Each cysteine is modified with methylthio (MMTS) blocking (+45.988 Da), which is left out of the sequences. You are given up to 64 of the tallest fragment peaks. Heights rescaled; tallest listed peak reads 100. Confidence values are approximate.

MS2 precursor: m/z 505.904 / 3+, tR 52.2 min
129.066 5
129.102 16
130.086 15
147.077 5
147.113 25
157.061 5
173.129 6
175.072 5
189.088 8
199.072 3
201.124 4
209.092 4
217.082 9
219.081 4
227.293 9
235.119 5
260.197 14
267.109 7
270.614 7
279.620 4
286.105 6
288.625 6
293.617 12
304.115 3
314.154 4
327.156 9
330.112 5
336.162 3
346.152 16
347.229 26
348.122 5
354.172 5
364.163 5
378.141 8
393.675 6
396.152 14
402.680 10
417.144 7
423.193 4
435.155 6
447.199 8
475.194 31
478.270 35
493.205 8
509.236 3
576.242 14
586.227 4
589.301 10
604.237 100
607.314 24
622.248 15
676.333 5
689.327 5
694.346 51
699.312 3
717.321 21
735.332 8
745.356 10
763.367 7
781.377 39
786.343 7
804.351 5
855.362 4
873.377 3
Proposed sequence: EPHEELSSEMSLK, probability 0.99
Modified residues: none
Chemical formula: C63H102N16O25S
Matched intensity: 83%
Measured neutral mass: 1514.690 Da
What each peak is: 129.102 (y_1-H2O+); 130.086 (y_1-NH3+); 147.077 (int. SS-CO); 147.113 (y_1+); 157.061 (int. SS-H2O); 173.129 (int. LS-CO); 175.072 (int. SS); 189.088 (int. SE-CO); 199.072 (int. SE-H2O); 201.124 (int. LS); 209.092 (b_2-H2O+); 217.082 (int. SE); 219.081 (int. MS); 235.119 (int. PH); 260.197 (y_2+); 267.109 (int. HE); 286.105 (int. SSE-H2O); 304.115 (int. SSE); 330.112 (int. SEM-H2O); 346.152 (b_3-H2O+); 347.229 (y_3+); 348.122 (int. SEM); 364.163 (b_3+); 378.141 (int. HEE-H2O); 396.152 (int. HEE); 402.680 (b_7-H2O++); 435.155 (int. SSEM); 475.194 (b_4-H2O+); 478.270 (y_4+); 493.205 (b_4+); 509.236 (int. HEEL); 576.242 (b_10-H2O++); 589.301 (y_5-H2O+); 604.237 (b_5-H2O+); 607.314 (y_5+); 622.248 (b_5+); 676.333 (y_6-H2O+); 694.346 (y_6+); 717.321 (b_6-H2O+); 735.332 (b_6+); 763.367 (y_7-H2O+); 781.377 (y_7+); 804.351 (b_7-H2O+)

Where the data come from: Taxon: Arabidopsis thaliana. Protease for the digest: trypsin. For these measurements the instrument was Orbitrap Exploris 480 and fragmentation was done by HCD.